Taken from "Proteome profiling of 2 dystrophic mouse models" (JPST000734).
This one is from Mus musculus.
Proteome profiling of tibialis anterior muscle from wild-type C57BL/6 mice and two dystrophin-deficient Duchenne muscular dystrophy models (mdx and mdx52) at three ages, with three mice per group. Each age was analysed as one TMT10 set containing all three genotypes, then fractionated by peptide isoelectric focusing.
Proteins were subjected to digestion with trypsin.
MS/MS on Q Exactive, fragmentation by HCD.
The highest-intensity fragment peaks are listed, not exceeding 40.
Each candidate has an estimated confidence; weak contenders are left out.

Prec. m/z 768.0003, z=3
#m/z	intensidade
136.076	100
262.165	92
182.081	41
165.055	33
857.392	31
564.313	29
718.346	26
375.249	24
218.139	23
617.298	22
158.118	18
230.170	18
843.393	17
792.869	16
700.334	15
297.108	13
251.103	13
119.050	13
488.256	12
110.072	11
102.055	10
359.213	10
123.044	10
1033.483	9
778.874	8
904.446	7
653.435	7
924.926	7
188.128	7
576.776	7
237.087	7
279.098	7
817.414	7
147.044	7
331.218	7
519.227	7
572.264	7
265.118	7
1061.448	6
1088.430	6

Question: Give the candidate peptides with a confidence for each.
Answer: [TMT6plex]-EEETVSEHREEEYEDY
Confidence in the match: 99%
Not ruled out: nothing close

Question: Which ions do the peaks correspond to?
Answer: Imm-E = 102.055, Imm-H = 110.072, Imm-Y = 136.076, y1 = 182.081, intact tag = 230.170, y2-H2O = 279.098, y2 = 297.108, a1 = 331.218, b1 = 359.213, b2 = 488.256, b8-H2O^2+ = 576.776, b3 = 617.298, b4-H2O = 700.334, b4 = 718.346, b11^2+ = 792.869, b5 = 817.414, b12^2+ = 857.392, b6 = 904.446, b7 = 1033.483